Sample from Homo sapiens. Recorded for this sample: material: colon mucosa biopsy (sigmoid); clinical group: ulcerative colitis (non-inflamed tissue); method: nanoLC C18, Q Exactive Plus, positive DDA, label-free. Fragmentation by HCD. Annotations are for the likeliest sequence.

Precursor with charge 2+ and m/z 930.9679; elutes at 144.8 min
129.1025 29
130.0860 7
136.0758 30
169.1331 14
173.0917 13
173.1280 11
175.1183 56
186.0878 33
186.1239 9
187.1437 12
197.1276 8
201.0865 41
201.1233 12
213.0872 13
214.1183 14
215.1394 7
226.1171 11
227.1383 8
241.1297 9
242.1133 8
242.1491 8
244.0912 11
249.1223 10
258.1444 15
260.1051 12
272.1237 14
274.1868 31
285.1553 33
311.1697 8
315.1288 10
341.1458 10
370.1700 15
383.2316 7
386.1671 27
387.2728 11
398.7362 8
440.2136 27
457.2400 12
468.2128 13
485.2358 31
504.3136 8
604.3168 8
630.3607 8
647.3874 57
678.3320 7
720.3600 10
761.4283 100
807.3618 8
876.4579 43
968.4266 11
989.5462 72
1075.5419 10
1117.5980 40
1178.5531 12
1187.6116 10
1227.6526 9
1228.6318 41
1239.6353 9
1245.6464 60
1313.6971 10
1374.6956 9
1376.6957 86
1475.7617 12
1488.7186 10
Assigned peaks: y1 +R (175.1183) | y2 +V (274.1868) | y3 +I (387.2728) | y5 +PY (647.3874) | y6 +N (761.4283) | y7 +D (876.4579) | y8 +L (989.5462) | y9 +Q (1117.5980) | y10 +Q (1245.6464) | y11 +M (1376.6957) | y12 +V (1475.7617) | b2 +AE (201.0865) | b3 +A (272.1237) | b4 +N (386.1671) | b5 +V (485.2358) | y5-NH3 (630.3607) | y10-H2O (1227.6526) | y10-NH3 (1228.6318) | b5-NH3 (468.2128) | a2 (173.0917) | a5 (457.2400) | int(AN) (186.0878) | int(NV-CO) (186.1239) | int(NV) (214.1183) | int(QL) (242.1491) | int(MQ) (260.1051) | int(ANV) (285.1553) | int(EAN) (315.1288) | int(LDNP) (440.2136) | immonium Y (136.0758)
Best candidate: AEANVMQQLDNPYIVR (near certain, 99%)
PTMs: none | Chemical formula: C80H129N23O26S | Calculated mass: 1859.9200 Da | Matched intensity: 73% | Species: Homo sapiens | Observed mass: 1859.921 Da | Order taken from the database: A1-E2, P12-Y13